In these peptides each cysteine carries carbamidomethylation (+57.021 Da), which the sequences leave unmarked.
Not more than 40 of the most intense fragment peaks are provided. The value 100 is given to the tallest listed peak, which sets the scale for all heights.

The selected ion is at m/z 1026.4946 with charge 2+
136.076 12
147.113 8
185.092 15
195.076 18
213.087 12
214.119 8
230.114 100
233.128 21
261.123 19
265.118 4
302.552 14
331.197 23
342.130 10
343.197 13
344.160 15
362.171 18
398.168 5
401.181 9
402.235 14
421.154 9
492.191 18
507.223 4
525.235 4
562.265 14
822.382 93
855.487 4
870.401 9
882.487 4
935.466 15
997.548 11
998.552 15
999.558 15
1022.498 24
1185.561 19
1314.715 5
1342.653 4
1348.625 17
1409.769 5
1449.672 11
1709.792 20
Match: TQLPYTYYSLPYCAPSK
Confidence: 99%
Modified residues: only the fixed ones | Molecular formula: C96H138N20O28S | Theoretical neutral mass: 2050.9710 Da | Mass error: +1.8 ppm | Explained intensity: 79% | Backbone bonds with an ion: 12 of 16 | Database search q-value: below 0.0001 | Source protein: Transmembrane 9 superfamily member (KK1_034295, A0A151RNX3) | Protein positions: 51-67 | Neutral mass: 2050.975 Da | Residues whose order the peaks leave open: T1-Q2, P4-Y5, P11-Y12, P15-S16
Explained peaks: 136.076 -> imm. Y, 147.113 -> y1, 185.092 -> int PS, 213.087 -> b2-NH3, 230.114 -> b2, 233.128 -> int PY-CO, 261.123 -> int PY, 265.118 -> int YT, 331.197 -> y3, 343.197 -> b3, 344.160 -> int PYT-H2O, 362.171 -> int PYT, 402.235 -> y4, 421.154 -> int PYC, 492.191 -> int PYCA, 525.235 -> int PYTY, 562.265 -> y5, 822.382 -> y7, 935.466 -> y8, 1022.498 -> y9, 1185.561 -> y10, 1348.625 -> y11, 1449.672 -> y12, 1709.792 -> y14

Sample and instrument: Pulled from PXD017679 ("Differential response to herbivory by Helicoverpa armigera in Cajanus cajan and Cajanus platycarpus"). The sample material stems from Cajanus cajan. Recorded for this sample: material: leaf. Digestion protease: trypsin. Measurements were performed with Q Exactive HF as the instrument.